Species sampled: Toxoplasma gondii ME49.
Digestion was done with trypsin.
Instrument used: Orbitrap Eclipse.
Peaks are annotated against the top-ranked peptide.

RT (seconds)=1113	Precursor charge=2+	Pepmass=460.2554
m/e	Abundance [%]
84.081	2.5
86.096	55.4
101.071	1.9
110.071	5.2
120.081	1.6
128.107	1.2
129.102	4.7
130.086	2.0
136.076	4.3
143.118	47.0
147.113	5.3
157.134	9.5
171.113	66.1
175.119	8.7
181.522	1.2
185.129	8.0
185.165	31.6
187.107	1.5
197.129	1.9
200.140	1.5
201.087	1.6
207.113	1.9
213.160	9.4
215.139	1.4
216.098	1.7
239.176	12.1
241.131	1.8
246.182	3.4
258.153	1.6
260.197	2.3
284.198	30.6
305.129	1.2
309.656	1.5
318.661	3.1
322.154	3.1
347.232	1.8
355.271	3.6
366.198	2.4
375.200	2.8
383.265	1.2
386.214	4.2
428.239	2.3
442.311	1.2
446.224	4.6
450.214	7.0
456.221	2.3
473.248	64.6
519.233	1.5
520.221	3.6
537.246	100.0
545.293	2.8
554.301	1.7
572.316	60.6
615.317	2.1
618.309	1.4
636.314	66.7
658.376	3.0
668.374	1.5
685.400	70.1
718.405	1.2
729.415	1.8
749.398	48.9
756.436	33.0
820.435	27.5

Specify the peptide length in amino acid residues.
8 residues.

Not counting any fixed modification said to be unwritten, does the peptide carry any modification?
Yes (oxidation on M7).

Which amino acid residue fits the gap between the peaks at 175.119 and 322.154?
The difference is 147.035, which corresponds to methionine (M) with oxidation, residue mass 147.035.

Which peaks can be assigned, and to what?
y4 at 537.246, y6-CH4SO at 685.400, y5 at 636.314, b2 at 171.113, y4-CH4SO at 473.248, y5-CH4SO at 572.316, immonium L/I at 86.096, y6 at 749.398, a2 at 143.118, y7-CH4SO at 756.436, int. LV-CO at 185.165, b3 at 284.198, y7 at 820.435, int. AL-CO at 157.134, int. LV at 213.160, y1 at 175.119, int. AL at 185.129, y3 at 450.214, y3-CH4SO at 386.214, y4-NH3 at 520.221, a4 at 355.271, y5(2+) at 318.661, y2 at 322.154, y6(2+) at 375.200, y6-H2O(2+) at 366.198, immonium Q at 101.071, int. SQ at 216.098, y5-H2O(2+) at 309.656, int. VS at 187.107, y4-H2O at 519.233, y5-H2O at 618.309, y2-NH3 at 305.129, b4 at 383.265

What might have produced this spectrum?
VALVSQM[Oxidation]R [99%]